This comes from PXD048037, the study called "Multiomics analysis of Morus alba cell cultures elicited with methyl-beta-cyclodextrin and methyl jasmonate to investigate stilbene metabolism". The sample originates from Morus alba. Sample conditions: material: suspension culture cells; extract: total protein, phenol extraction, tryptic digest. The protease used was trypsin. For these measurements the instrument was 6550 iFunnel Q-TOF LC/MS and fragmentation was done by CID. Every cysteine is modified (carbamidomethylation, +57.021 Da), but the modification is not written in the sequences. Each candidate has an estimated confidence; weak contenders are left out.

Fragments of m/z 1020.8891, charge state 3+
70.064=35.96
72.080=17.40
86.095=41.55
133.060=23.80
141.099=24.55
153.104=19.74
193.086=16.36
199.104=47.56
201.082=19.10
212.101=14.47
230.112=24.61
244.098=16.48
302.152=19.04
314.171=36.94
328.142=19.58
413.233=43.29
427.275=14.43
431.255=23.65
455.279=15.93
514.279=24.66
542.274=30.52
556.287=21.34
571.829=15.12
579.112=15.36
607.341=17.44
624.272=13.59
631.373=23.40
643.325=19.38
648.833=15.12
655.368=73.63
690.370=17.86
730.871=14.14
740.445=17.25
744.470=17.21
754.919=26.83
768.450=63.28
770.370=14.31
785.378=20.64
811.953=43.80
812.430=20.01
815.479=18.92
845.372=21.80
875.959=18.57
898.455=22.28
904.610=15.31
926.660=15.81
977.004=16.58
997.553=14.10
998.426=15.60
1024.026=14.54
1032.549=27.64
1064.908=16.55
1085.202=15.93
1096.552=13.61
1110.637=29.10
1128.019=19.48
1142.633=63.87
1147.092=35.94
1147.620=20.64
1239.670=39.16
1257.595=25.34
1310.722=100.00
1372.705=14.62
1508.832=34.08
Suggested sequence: AEIVELITQLEAQNPTPAPTEALSLLNGK (99%)
Modified residues: none; Formula: C135H226N34O46; Calculated monoisotopic mass: 3059.6390 Da; Matched intensity: 57%; Cleavages seen: 16 of 28; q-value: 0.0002; Source protein: Plastid-lipid-associated protein (L484_014140, W9R965)
Annotation: 431.255 -> y4, 631.373 -> y6, 744.470 -> y7, 1142.633 -> y11, 571.829 -> y11^2, 607.341 -> y12^2, 1508.832 -> y15, 754.919 -> y15^2, 811.953 -> y16^2, 875.959 -> y17^2, 1032.549 -> y20^2, 1147.092 -> y22^2, 314.171 -> b3, 413.233 -> b4, 542.274 -> b5, 655.368 -> b6, 768.450 -> b7, 997.553 -> b9, 1110.637 -> b10, 1239.670 -> b11, 1310.722 -> b12, 1024.026 -> y20-NH3^2, 212.101 -> internal NP, 230.112 -> internal TQ, 70.064 -> Imm-P, 72.080 -> Imm-V, 86.095 -> Imm-L/I